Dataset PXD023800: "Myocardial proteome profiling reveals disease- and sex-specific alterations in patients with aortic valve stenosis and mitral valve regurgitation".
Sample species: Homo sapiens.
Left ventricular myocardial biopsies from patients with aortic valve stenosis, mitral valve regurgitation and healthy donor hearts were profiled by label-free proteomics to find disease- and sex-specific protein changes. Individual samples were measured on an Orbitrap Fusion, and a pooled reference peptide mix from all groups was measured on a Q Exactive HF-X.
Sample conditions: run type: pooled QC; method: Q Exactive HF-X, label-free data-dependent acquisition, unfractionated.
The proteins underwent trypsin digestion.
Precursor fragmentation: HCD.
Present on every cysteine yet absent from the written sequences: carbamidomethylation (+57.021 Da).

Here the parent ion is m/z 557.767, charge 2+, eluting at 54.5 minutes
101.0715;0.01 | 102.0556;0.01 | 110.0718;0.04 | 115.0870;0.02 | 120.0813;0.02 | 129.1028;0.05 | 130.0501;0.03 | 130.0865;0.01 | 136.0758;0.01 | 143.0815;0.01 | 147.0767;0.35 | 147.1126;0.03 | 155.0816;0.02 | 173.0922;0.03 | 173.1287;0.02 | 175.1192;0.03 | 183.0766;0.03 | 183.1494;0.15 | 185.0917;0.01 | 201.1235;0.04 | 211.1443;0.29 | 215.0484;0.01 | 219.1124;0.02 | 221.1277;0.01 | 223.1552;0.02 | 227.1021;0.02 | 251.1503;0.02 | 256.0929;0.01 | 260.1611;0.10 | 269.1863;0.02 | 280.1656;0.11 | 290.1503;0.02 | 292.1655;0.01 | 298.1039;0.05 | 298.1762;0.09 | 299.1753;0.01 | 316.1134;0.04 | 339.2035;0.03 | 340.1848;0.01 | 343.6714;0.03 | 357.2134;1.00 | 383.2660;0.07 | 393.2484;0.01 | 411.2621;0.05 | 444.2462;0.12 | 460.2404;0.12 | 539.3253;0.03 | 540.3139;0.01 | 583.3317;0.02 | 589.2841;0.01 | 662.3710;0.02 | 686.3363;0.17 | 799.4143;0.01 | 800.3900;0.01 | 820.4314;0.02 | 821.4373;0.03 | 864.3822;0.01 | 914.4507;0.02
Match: EADLPEPSEK
Estimated probability: 0.99
Other contenders: none
Mods: none
Formula: C47H75N11O20
Protein match: Microtubule-associated protein tau (MAPT, P10636)
Residues: 348-357
Protein's organism: Homo sapiens
Measured neutral mass: 1113.519 Da
Fragment ions:
686.3363,y6
460.2404,y4
298.1039,b3-H2O
129.1028,y1-H2O
316.1134,b3
343.6714,y6^2
183.0766,b2-H2O
147.1126,y1
173.0922,a2
914.4507,y8
102.0556,a1
799.4143,y7
130.0865,y1-NH3
589.2841,y5